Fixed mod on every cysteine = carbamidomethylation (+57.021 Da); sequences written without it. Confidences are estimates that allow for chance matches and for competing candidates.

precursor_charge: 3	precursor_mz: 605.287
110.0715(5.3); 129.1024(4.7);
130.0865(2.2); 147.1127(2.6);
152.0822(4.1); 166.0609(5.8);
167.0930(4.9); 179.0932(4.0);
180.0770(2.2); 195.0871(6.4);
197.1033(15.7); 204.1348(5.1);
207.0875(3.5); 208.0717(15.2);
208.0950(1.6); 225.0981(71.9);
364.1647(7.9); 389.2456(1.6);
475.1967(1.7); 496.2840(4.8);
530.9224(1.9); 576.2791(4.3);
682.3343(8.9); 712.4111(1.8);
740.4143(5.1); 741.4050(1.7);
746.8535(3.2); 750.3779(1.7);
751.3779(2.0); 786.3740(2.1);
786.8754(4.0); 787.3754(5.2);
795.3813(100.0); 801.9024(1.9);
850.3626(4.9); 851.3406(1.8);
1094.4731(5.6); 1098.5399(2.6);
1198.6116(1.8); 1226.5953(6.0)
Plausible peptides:
1) SHPELRPFPCTQCGK (99%)
Modified residues: only the fixed ones | Formula: C77H120N24O23S2 | Theoretical neutral mass: 1812.8400 Da | Share of listed intensity explained: 77% | Source protein: Zinc finger protein 668 (ZNF668, Q96K58) | Residues the ladder does not order: L5-R6, P7-Q12
Fragment assignments:
147.1127 y1
204.1348 y2
364.1647 y3
1094.4731 y9
682.3343 y11(2+)
746.8535 y12(2+)
795.3813 y13(2+)
576.2791 y14(3+)
225.0981 b2
129.1024 y1-H2O
130.0865 y1-NH3
475.1967 y4-NH3
786.3740 y13-H2O(2+)
786.8754 y13-NH3(2+)
207.0875 b2-H2O
197.1033 a2
496.2840 internal PELR
110.0715 imm(H)
787.3754 y13-NH3(2+)+i

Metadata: The sample derives from Homo sapiens. Sample details: material: cell lysate affinity pull-down. Proteins were subjected to digestion with trypsin. Mass spectrometer Q Exactive Plus, fragmentation HCD.